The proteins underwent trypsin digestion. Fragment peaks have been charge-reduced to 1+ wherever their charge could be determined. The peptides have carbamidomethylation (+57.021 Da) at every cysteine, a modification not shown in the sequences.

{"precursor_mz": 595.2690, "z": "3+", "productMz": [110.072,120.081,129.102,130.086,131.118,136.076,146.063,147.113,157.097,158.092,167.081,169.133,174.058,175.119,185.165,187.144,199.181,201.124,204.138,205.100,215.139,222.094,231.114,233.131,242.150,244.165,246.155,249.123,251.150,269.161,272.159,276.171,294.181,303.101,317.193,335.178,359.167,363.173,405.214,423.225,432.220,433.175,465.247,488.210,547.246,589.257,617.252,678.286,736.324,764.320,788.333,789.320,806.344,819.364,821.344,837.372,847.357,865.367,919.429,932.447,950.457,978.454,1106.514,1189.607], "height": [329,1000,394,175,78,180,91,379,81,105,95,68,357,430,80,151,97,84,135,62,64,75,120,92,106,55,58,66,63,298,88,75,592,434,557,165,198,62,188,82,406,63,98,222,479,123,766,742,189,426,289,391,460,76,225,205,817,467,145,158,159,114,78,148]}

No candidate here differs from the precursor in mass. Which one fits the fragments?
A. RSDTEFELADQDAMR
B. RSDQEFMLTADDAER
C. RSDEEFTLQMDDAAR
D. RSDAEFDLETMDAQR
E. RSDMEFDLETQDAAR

C
Looking at matched b and y ions, we get 8 for A, 2 for B, 15 for C, 3 for D and 5 for E.

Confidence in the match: firm
Identified fragments:
immonium F	120.08
y1-NH3	158.09
y1	175.12
int TL-CO	187.14
int TL	215.14
int FT-H2O	231.11
int LQ	242.15
y2	246.16
int FT	249.12
y3	317.19
b3	359.17
y4	432.22
b4	488.21
y5	547.25
a5	589.26
b5	617.25
y6	678.29
a6	736.32
b6	764.32
y7-H2O	788.33
y7-NH3	789.32
y7	806.34
a7	837.37
b7-H2O	847.36
b7	865.37
y8	919.43
a8	950.46
b8	978.45
b9	1106.51